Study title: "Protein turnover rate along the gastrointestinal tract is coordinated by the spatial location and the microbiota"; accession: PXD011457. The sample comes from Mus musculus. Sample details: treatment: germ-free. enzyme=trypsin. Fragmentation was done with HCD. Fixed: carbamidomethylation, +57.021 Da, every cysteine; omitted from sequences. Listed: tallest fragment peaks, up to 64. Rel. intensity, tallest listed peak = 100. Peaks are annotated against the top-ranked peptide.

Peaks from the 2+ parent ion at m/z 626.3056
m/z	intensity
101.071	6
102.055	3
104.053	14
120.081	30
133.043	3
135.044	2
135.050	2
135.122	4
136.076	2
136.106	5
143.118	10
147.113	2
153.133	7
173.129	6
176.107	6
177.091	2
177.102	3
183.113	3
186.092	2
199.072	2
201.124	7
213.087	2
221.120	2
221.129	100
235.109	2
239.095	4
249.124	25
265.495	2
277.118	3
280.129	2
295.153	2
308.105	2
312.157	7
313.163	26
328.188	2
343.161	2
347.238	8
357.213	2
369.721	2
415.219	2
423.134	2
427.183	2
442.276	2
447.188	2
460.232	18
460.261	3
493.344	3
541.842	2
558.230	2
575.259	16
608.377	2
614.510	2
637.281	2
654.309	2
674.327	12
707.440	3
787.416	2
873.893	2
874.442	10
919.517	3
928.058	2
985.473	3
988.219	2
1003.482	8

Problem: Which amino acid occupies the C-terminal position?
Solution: That is lysine (K).

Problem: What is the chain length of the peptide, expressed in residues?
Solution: Residues: 10.

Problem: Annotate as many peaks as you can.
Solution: 153.13 (y1), 313.16 (y2), 460.23 (y3), 575.26 (y4), 674.33 (y5), 787.42 (y6), 874.44 (y7), 1003.48 (y8), 249.12 (b2), 135.12 (y1-H2O), 136.11 (y1-NH3), 295.15 (y2-H2O), 558.23 (y4-NH3), 985.47 (y8-H2O), 447.19 (b4-H2O), 221.13 (a2), 173.13 (internal SL-CO), 183.11 (internal SL-H2O), 201.12 (internal SL), 277.12 (internal FE), 308.11 (internal FC), 328.19 (internal LVD), 415.22 (internal SLVD), 423.13 (internal DFC), 102.06 (imm. E), 120.08 (imm. F), 133.04 (imm. C(cam))

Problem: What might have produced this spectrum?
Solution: TFESLVDFCK(+6.02) (prob. 0.99)

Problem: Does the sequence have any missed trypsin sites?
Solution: No missed cleavages.

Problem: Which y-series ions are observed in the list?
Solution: y1, y2, y3, y4, y5, y6, y7 and y8.